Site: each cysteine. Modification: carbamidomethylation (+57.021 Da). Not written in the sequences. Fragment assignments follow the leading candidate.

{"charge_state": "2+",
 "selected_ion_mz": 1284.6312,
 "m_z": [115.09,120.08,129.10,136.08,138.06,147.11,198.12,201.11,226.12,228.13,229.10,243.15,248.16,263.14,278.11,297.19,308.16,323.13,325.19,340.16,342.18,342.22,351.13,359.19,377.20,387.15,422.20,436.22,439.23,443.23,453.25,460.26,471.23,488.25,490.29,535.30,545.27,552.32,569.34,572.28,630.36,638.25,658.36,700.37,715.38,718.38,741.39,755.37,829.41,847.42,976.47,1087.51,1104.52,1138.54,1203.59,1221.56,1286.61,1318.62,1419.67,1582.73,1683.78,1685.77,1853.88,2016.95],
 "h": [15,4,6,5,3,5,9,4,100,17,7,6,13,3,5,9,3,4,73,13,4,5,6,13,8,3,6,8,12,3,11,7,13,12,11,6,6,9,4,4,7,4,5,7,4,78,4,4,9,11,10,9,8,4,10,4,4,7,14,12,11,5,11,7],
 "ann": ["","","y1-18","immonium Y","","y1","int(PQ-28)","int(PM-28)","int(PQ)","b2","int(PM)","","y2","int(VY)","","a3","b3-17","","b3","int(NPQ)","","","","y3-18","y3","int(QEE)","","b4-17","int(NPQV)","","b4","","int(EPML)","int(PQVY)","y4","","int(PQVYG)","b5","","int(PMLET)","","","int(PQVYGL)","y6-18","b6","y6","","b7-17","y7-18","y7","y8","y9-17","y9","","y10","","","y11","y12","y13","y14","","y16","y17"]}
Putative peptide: INPQVYGLTYTDVQEEPMLETK (confidence 99%)
Modified residues: none; Calculated monoisotopic mass: 2567.2465 Da; Share of listed intensity explained: 84%; Bond coverage: 18 of 21; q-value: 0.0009; From protein: U5 small nuclear ribonucleoprotein 200 kDa helicase (SFRICE_005286, A0A2H1VJ24); Protein's organism: Spodoptera frugiperda; Observed mass: 2567.248 Da; Stretches of unproven order: I1-N2, G7-L8, P17-M18

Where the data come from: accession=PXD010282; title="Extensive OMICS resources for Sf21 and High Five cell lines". Species in the dataset: Spodoptera frugiperda and Trichoplusia ni. Conditions of this sample: strain: Sf21; material: cells; extract: tryptic peptides, high pH reversed-phase prefractionated; method: MaxQuant Andromeda peak list, HCD FTMS. The protein sample was treated with trypsin for digestion. Peaks come from MaxQuant's processed lists, in which most multiply charged fragments are given as 1+.